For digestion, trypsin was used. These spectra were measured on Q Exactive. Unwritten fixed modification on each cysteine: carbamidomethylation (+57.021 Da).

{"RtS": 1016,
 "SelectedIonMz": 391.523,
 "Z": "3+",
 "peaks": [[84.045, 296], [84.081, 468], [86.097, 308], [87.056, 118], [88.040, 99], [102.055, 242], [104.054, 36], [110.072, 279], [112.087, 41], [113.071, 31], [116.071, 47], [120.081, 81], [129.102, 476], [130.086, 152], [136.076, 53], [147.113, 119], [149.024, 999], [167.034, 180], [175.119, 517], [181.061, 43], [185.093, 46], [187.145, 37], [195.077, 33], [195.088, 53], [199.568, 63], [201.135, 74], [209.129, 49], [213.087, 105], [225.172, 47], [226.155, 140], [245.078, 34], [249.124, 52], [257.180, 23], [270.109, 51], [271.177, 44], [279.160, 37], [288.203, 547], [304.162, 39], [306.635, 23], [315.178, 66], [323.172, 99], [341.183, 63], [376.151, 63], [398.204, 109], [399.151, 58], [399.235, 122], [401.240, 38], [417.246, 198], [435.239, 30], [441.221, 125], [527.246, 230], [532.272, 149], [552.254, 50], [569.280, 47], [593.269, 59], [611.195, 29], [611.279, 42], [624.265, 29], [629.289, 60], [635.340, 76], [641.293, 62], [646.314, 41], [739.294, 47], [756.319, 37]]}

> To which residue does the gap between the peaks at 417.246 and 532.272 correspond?
Difference 115.026, in line with aspartate (D) (residue mass 115.027).

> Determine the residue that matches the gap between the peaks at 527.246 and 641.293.
Spacing 114.047 -> asparagine (N), residue mass 114.043.

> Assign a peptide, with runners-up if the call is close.
KPDGENDELR 99%

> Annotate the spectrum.
immonium E-H2O: 84.05
immonium K-NH3: 84.08
immonium L/I: 86.10
immonium N: 87.06
immonium D: 88.04
immonium E: 102.06
immonium R-NH3: 112.09
y1: 175.12
y3^2: 209.13
b2: 226.16
internal PDG: 270.11
y2-NH3: 271.18
y2: 288.20
b3-H2O: 323.17
b3: 341.18
b4: 398.20
internal PDGE: 399.15
y3-H2O: 399.24
y3: 417.25
b5: 527.25
y4: 532.27
b6-NH3: 624.27
y5-NH3: 629.29
b6: 641.29
y5: 646.31
b7-NH3: 739.29
b7: 756.32

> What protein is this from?
Glycosyltransferase family 4 protein (FUT82_06625, A0A0B7GQV9, Treponema phagedenis), residues 335 to 344.

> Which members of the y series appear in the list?
y1, y2, y3, y4 and y5.

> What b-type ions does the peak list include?
b2, b3, b4, b5, b6 and b7.

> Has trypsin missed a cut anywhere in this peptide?
It has none.